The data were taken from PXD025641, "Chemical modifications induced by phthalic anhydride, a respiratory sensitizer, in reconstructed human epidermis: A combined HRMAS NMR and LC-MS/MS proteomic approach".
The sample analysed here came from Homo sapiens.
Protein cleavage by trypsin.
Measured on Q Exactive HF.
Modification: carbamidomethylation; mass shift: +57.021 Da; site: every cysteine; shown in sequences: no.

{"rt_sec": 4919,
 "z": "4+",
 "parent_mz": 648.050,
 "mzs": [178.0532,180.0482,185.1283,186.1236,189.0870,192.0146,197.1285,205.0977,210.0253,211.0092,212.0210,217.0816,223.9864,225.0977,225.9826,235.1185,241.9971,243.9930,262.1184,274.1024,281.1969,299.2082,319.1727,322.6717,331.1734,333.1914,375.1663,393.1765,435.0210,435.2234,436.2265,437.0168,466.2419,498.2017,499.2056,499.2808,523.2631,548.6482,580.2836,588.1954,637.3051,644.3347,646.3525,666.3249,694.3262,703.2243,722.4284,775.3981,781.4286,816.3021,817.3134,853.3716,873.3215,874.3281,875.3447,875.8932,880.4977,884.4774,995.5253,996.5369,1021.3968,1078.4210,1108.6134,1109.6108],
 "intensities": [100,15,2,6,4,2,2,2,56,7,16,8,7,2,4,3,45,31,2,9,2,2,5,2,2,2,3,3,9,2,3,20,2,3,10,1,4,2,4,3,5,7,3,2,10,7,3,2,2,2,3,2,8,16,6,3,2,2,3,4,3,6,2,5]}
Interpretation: RSTSSFSCLSRHGGGGGGFGGGGFGSR (0.90)
PTMs: only the fixed ones
Calculated monoisotopic mass: 2588.1687 Da
Protein: Keratin, type II cytoskeletal 2 epidermal (KRT2, P35908)
Position in protein: 35-61
Taxon: Homo sapiens
Identified fragments:
m/z 694.3262: y8
m/z 319.1727: y3
m/z 637.3051: y7
m/z 580.2836: y6
m/z 523.2631: y5
m/z 466.2419: y4
m/z 666.3249: b6